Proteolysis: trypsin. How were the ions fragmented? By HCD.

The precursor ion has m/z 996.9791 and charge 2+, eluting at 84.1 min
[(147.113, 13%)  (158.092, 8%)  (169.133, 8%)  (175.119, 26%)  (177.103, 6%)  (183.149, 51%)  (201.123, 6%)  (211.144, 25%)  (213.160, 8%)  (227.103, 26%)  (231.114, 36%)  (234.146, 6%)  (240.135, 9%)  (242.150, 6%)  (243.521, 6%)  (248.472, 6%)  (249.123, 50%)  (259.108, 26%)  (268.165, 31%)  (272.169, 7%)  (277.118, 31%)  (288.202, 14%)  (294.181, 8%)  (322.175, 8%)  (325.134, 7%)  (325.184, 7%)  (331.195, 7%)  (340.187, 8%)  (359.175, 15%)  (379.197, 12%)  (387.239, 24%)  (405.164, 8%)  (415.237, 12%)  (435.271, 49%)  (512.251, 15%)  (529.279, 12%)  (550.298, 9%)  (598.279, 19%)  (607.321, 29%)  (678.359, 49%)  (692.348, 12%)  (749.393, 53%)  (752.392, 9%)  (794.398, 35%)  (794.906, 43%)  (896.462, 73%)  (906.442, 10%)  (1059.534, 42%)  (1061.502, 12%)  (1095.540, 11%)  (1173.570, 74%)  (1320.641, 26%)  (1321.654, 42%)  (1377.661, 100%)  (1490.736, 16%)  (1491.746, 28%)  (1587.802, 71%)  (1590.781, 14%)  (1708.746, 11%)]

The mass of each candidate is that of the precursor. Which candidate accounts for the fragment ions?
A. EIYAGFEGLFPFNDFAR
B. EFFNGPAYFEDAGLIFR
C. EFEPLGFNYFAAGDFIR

Candidate C. In terms of matched b and y ions, the counts are 2 for A, 3 for B and 16 for C.

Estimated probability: 99%
Labelled peaks: 1377.661: y12; 1173.570: y10; 896.462: y8; 1587.802: y14; 749.393: y7; 183.149: int(PL-CO); 249.123: a2; 435.271: y3; 678.359: y6; 794.906: y14^2+i; 1059.534: y9; 1321.654: y11+i; 794.398: y14^2; 268.165: int(PLG); 277.118: b2; 607.321: y5; 1491.746: y13+i; 259.108: b2-H2O; 1320.641: y11; 227.103: int(EP); 175.119: y1; 211.144: int(PL); 1490.736: y13; 288.202: y2; 529.279: int(PLGFN); 415.237: int(PLGF); 550.298: y4; 158.092: y1-NH3; 340.187: int(EPL); 322.175: int(EPL-H2O)